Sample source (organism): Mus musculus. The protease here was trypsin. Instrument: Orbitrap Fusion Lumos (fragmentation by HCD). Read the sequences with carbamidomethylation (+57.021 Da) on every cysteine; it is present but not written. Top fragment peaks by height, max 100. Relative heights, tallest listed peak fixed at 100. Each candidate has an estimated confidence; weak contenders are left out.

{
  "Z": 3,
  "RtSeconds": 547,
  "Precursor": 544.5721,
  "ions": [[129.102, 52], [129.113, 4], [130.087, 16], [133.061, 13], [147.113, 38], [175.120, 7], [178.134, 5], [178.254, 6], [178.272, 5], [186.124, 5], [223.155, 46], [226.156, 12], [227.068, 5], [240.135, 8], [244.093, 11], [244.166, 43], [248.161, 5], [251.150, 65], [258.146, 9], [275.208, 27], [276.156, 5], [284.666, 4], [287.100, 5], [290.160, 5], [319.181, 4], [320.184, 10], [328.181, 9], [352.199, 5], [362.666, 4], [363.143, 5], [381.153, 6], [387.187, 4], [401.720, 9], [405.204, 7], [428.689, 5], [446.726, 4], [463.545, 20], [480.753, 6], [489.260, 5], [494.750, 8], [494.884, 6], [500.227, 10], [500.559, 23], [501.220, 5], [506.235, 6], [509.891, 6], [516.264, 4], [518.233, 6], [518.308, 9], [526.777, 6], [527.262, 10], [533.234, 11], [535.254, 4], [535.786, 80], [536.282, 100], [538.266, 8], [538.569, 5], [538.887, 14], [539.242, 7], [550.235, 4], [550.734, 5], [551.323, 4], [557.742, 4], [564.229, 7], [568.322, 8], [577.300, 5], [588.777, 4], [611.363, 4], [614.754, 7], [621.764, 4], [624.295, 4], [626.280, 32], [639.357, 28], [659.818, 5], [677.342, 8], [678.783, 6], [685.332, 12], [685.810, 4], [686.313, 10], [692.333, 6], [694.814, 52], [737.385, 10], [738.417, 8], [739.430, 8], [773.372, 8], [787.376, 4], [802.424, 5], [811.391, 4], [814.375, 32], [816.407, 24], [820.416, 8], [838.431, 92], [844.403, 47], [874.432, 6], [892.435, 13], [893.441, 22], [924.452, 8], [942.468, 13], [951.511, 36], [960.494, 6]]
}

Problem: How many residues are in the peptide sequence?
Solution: Residues: 13.

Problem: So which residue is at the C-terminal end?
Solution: Lysine (K).

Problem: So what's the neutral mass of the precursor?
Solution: The expression (m/z − 1.00728) × 3 evaluates to 1630.694 Da.

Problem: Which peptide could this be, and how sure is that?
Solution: DQHFRGDNEEQEK [99%]

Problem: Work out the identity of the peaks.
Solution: 129.102 = y1-H2O | 129.113 = imm. R | 130.087 = y1-NH3 | 147.113 = y1 | 227.068 = b2-NH3 | 244.093 = b2 | 258.146 = y2-H2O | 276.156 = y2 | 362.666 = b6-NH3++ | 363.143 = b3-H2O | 381.153 = b3 | 387.187 = y3-NH3 | 428.689 = b7++ | 463.545 = y11+++ | 506.235 = y12+++ | 538.569 = precursor-H2O+++ | 550.235 = b9++ | 550.734 = b9++ 13C | 614.754 = b10++ | 626.280 = y10++ | 678.783 = b11++ | 685.810 = y11-H2O++ | 694.814 = y11++